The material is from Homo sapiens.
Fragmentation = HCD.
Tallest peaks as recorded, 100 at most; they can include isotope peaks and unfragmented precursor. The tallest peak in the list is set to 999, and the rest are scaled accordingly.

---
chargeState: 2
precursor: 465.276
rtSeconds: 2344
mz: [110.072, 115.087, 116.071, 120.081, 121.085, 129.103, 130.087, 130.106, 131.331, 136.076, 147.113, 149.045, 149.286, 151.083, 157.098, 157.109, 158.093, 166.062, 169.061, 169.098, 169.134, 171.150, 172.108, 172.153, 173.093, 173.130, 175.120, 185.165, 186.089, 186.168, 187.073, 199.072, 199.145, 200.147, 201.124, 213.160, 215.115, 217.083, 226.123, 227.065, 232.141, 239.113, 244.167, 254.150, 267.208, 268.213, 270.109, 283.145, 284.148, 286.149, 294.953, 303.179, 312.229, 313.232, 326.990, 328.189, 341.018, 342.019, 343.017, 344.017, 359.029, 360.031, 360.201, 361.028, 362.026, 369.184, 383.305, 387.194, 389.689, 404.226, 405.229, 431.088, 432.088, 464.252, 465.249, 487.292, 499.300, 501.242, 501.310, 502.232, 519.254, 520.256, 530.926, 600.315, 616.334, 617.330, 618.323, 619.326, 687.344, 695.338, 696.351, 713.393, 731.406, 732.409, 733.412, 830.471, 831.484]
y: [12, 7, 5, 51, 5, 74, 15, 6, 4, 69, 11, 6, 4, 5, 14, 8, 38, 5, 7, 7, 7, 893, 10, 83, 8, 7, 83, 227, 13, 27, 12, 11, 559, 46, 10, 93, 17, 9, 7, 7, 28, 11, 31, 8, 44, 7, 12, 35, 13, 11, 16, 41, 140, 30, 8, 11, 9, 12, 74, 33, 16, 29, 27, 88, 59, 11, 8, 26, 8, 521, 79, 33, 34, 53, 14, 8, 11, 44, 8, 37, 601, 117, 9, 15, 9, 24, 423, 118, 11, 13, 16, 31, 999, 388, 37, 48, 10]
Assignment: VVLVDTAGR - secure, 99%
PTMs: none; Chemical formula: C40H72N12O13; Backbone bonds with an ion: 8 of 8; Source protein: Signal recognition particle receptor subunit alpha (SRPRA, P08240); Protein positions: 516-524; Organism: Homo sapiens; Residues whose order the peaks leave open: none
Identified fragments: 175.120 (y1), 232.141 (y2), 303.179 (y3), 404.226 (y4), 519.254 (y5), 618.323 (y6), 731.406 (y7), 830.471 (y8), 199.145 (b2), 312.229 (b3), 157.109 (y1-H2O), 158.093 (y1-NH3), 215.115 (y2-NH3), 286.149 (y3-NH3), 501.242 (y5-H2O), 502.232 (y5-NH3), 600.315 (y6-H2O), 713.393 (y7-H2O), 171.150 (a2), 173.093 (int. TA), 185.165 (int. VL-CO), 199.072 (int. DT-H2O), 213.160 (int. VL), 217.083 (int. DT), 328.189 (int. LVD), 172.153 (a2 13C), 186.168 (int. VL-CO 13C), 200.147 (b2 13C), 313.232 (b3 13C), 405.229 (y4 13C), 520.256 (y5 13C), 619.326 (y6 13C), 732.409 (y7 13C), 733.412 (y7 13C2)